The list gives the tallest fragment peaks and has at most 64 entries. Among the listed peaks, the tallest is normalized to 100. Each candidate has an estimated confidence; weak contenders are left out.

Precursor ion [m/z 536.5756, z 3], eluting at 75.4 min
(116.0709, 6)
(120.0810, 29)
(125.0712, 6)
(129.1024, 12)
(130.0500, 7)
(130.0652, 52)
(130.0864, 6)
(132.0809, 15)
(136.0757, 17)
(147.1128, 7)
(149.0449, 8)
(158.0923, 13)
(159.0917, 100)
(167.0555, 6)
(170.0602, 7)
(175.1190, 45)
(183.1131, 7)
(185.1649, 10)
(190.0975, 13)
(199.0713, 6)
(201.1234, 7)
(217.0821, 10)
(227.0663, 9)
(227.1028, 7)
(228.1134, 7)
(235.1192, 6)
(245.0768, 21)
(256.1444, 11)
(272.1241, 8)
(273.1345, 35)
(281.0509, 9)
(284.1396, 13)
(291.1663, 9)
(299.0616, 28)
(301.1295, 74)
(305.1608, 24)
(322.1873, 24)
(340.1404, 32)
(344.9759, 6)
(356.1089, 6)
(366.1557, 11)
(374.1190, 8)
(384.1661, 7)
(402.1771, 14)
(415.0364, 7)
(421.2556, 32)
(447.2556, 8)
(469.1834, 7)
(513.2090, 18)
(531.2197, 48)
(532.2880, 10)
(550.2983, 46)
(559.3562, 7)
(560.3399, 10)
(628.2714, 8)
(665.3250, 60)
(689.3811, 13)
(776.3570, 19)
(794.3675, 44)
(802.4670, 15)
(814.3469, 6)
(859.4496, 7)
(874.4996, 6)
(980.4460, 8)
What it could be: {"HYTEPWEDEVFR": 0.99}
Modified residues: none; Molecular formula: C74H98N18O23; Calculated mass: 1606.7052 Da; Error: -0.2 ppm; Intensity explained: 67%; Cleavages seen: 10 of 11; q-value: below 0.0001; Order not fixed by the main ion series: H1-Y2
Fragment assignments:
(116.0709, 6) <?>
(120.0810, 29) <Imm-F>
(125.0712, 6) <?>
(129.1024, 12) <?>
(130.0500, 7) <?>
(130.0652, 52) <?>
(130.0864, 6) <?>
(132.0809, 15) <?>
(136.0757, 17) <Imm-Y>
(147.1128, 7) <?>
(149.0449, 8) <?>
(158.0923, 13) <y1-NH3>
(159.0917, 100) <Imm-W>
(167.0555, 6) <?>
(170.0602, 7) <?>
(175.1190, 45) <y1>
(183.1131, 7) <?>
(185.1649, 10) <?>
(190.0975, 13) <?>
(199.0713, 6) <?>
(201.1234, 7) <?>
(217.0821, 10) <internal-ED-CO>
(227.0663, 9) <internal-ED-H2O>
(227.1028, 7) <internal-EP>
(228.1134, 7) <?>
(235.1192, 6) <?>
(245.0768, 21) <internal-ED>
(256.1444, 11) <internal-PW-CO>
(272.1241, 8) <?>
(273.1345, 35) <a2>
(281.0509, 9) <?>
(284.1396, 13) <internal-PW>
(291.1663, 9) <?>
(299.0616, 28) <?>
(301.1295, 74) <b2>
(305.1608, 24) <y2-NH3>
(322.1873, 24) <y2>
(340.1404, 32) <?>
(344.9759, 6) <?>
(356.1089, 6) <internal-EDE-H2O>
(366.1557, 11) <?>
(374.1190, 8) <internal-EDE>
(384.1661, 7) <b3-H2O>
(402.1771, 14) <b3>
(415.0364, 7) <?>
(421.2556, 32) <y3>
(447.2556, 8) <?>
(469.1834, 7) <?>
(513.2090, 18) <b4-H2O>
(531.2197, 48) <b4>
(532.2880, 10) <y4-H2O>
(550.2983, 46) <y4>
(559.3562, 7) <?>
(560.3399, 10) <?>
(628.2714, 8) <b5>
(665.3250, 60) <y5>
(689.3811, 13) <?>
(776.3570, 19) <y6-H2O>
(794.3675, 44) <y6>
(802.4670, 15) <?>
(814.3469, 6) <b6>
(859.4496, 7) <?>
(874.4996, 6) <?>
(980.4460, 8) <y7>

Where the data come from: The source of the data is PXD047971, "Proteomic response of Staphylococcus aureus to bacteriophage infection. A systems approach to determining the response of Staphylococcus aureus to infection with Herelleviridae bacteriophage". Taxon: Staphylococcus aureus. Proteins were subjected to digestion with trypsin. Instrument | Q Exactive HF.